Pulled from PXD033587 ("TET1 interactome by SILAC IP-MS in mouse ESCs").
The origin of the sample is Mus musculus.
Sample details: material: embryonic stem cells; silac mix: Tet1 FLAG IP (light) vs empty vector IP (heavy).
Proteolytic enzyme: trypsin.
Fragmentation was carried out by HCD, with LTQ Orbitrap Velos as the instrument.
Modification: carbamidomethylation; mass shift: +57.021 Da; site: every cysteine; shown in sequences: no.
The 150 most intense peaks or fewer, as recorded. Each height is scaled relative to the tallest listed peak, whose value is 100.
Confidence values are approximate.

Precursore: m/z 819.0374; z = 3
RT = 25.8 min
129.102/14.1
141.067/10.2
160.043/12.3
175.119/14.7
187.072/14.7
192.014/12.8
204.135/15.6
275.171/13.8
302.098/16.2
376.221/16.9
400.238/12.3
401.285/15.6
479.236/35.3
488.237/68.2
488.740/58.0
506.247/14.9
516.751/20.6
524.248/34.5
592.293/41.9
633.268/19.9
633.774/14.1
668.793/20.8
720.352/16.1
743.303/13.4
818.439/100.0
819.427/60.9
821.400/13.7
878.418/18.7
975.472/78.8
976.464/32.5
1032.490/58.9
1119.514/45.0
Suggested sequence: EKEHPAGGASGEDASGPGTQSETAGK - probable
Modifications: none
Molecular formula: C98H155N31O43
Species: Mus musculus
Measured neutral mass: 2454.090 Da
Peak annotations:
129.102: y_1-H2O
187.072: int(GE)
204.135: y_2
275.171: y_3
302.098: int(GED)
376.221: y_4
479.236: y_10-H2O^2+
488.237: y_10^2+
488.740: y_10^2+ 13C
516.751: y_11^2+
524.248: b_4
592.293: y_6
633.268: b_13^2+
633.774: b_13^2+ 13C
668.793: b_14^2+
720.352: y_7
821.400: y_8
878.418: y_9
975.472: y_10
1032.490: y_11
1119.514: y_12